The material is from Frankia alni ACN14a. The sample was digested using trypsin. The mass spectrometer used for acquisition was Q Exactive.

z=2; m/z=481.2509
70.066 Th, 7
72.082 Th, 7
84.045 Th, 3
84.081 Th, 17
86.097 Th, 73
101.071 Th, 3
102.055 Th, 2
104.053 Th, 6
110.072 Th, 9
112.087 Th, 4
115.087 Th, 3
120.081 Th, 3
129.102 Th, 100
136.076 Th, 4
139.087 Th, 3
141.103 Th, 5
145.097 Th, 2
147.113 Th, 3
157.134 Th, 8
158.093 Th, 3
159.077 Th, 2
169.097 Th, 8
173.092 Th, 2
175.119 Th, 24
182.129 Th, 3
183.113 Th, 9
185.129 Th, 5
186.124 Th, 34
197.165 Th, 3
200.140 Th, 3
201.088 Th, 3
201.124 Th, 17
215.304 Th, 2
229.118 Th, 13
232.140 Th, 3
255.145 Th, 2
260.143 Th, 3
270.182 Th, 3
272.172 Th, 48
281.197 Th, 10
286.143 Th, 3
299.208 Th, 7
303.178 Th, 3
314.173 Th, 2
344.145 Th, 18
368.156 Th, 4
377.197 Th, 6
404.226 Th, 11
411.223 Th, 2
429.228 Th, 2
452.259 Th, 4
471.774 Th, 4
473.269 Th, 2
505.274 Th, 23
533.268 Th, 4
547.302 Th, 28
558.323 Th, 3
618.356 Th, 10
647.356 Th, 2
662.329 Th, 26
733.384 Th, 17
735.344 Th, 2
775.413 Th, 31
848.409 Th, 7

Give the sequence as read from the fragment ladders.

The neutral mass calculated from the precursor m/z 481.2509 and charge 2+ is 960.487 Da.

y fragments, read from the C-terminus, starting with one water and one proton (19.018):
y1 175.119: +156.101 = R
y2 232.140: +57.021 = G
y3 303.178: +71.038 = A
y4 404.226: +101.048 = T
y5 505.274: +101.048 = T
y6 618.356: +113.082 = L/I
y7 733.384: +115.028 = D
y8 848.409: +115.025 = D
Step from the final y ion to the whole peptide (MH+): 113.09 = L/I

Starting from a proton (1.007), the b series reads from the N-terminus:
b2 229.118: +228.111 = a gap that could be D + L/I, or E + V, or M + P
b3 344.145: +115.027 = D

Peptide matched to the spectrum: LDDLTTAGR, computed mass 960.488 Da. Telling L from I takes more than these masses.

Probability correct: 0.99
Identified fragments: y1 +R (175.119), y2 +G (232.140), y3 +A (303.178), y4 +T (404.226), y5 +T (505.274), y6 +L (618.356), y7 +D (733.384), y8 +D (848.409), b2 +LD (229.118), b3 +D (344.145), y1-NH3 (158.093), a2 (201.124), L/I immonium (86.097), R-NH3 immonium (112.087)
Probably mixed in: GKLDGIAMR (2+, m/z 480.77): b2 (186.124), b3 (299.208), y3 (377.197), y5 (547.302), y6 (662.329), y7 (775.413)